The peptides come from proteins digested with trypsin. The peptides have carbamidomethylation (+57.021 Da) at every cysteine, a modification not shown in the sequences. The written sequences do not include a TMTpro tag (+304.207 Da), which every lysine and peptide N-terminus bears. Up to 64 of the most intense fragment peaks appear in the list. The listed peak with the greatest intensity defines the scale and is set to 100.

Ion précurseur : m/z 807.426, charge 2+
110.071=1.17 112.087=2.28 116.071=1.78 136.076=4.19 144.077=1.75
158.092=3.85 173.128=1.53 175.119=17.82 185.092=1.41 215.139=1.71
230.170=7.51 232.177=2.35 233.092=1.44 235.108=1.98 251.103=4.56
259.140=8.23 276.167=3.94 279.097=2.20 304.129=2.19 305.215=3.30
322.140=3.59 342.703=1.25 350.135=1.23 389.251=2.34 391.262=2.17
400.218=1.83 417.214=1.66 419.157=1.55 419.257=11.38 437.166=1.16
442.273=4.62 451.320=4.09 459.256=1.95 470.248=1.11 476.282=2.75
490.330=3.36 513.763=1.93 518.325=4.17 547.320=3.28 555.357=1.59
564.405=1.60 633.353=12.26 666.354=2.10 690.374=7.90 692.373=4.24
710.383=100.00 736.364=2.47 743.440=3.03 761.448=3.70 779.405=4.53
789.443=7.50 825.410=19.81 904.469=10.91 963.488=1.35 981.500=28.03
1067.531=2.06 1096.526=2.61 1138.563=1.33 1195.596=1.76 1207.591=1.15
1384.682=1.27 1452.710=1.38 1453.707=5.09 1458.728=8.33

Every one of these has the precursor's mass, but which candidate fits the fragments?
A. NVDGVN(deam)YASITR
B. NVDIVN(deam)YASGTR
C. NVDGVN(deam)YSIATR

Answer A: NVDGVN(deam)YASITR. b and y ions matched to peaks: 18 for A, 8 for B and 15 for C.

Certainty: 99%
Fragment assignments: y1 175.12, y2 276.17, y3 389.25, y4 476.28, y5 547.32, y6 710.38, y7 825.41, y9 981.50, y10 1096.53, y11 1195.60, b1 419.26, b2 518.33, b3 633.35, b4 690.37, b5 789.44, b6 904.47, b7 1067.53, b8 1138.56, y1-NH3 158.09, y2-NH3 259.14, y4-NH3 459.26, y6-H2O 692.37, y9-H2O 963.49, b9-H2O 1207.59, a1 391.26, a2 490.33, a5 761.45, int. IT 215.14, int. YA 235.11, int. N(deam)Y-CO 251.10, int. N(deam)Y 279.10, int. YAS-H2O 304.13, int. YAS 322.14, int. N(deam)YA 350.14, int. N(deam)YAS 437.17, Imm-R-NH3 112.09, Imm-Y 136.08, cleaved tag 305.22